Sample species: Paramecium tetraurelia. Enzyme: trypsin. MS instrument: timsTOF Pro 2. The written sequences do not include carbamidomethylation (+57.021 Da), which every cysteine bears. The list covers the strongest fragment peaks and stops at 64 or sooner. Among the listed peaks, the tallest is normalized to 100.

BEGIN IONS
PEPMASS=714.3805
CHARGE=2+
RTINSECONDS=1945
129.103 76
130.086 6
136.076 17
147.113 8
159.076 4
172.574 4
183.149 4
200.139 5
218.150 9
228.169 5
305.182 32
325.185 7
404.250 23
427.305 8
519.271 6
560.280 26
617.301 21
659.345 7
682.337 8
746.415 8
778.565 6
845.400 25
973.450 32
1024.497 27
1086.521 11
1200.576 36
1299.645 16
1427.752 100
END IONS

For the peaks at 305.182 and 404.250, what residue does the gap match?
The step is 99.068; valine (V) has residue mass 99.068 and matches it.

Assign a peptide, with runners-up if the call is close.
1) KVNIQYYDVSAK (near certain, 99%)

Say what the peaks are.
y1-H2O (129.103), y1-NH3 (130.086), imm Y (136.076), y1 (147.113), internal SA (159.076), y2-H2O (200.139), y2 (218.150), b2 (228.169), y3 (305.182), b3-NH3 (325.185), y4 (404.250), y5 (519.271), y6 (682.337), b6 (746.415), y7 (845.400), y8 (973.450), b8 (1024.497), y9 (1086.521), y10 (1200.576), y11 (1299.645), precursor (1427.752)

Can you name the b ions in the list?
b2, b6 and b8.